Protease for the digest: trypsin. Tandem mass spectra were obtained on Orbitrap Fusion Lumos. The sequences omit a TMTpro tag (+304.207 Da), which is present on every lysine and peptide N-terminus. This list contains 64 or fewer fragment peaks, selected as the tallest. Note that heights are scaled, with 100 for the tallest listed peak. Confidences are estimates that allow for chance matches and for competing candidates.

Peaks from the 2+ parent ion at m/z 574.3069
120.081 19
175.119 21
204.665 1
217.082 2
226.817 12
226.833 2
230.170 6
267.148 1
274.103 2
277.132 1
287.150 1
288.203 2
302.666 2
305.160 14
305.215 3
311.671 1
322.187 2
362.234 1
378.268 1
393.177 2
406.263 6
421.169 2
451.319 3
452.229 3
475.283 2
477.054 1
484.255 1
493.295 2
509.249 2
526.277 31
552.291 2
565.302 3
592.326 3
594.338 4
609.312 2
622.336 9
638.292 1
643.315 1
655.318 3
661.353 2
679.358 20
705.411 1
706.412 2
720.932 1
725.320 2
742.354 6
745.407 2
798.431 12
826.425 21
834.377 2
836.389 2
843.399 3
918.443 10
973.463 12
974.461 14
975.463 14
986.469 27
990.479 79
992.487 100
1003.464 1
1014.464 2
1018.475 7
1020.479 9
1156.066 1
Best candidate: TSEGFFR
Probability: 99%
Elemental formula: C46[13C]7H79N11[15N]2O15 | Precursor error: -0.1 ppm | Bonds covered: 6 of 6 | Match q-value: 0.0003
Interpreted peaks: 120.081 -> imm(F), 175.119 -> y1, 274.103 -> internal SEG, 305.160 -> y2-NH3, 305.215 -> tag ion, 322.187 -> y2, 378.268 -> a1, 406.263 -> b1, 421.169 -> internal SEGF, 452.229 -> y3-NH3, 475.283 -> b2-H2O, 493.295 -> b2, 509.249 -> y4-NH3, 526.277 -> y4, 565.302 -> prec-H2O++, 594.338 -> a3, 622.336 -> b3, 638.292 -> y5-NH3, 655.318 -> y5, 661.353 -> b4-H2O, 679.358 -> b4, 725.320 -> y6-NH3, 742.354 -> y6, 798.431 -> a5, 826.425 -> b5